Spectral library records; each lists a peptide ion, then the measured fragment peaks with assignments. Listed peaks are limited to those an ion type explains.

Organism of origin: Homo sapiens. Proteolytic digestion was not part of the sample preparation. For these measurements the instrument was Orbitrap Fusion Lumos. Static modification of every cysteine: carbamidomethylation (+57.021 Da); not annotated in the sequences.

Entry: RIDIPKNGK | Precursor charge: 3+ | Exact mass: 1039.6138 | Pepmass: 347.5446
385.218:1.00 [b3] 129.102:0.39 [y1-18] 543.324:0.37 [y5] 498.302:0.18 [b4] 318.176:0.17 [y3] 147.113:0.14 [y1]
446.272:0.13 [y4] 270.192:0.10 [b2] 130.086:0.09 [y1-17] 226.155:0.07 [PK internal] 301.150:0.06 [y3-17] 368.192:0.06 [b3-17]
112.087:0.06 [imm(R-17)] 204.134:0.05 [y2]
How sure: secure, 99%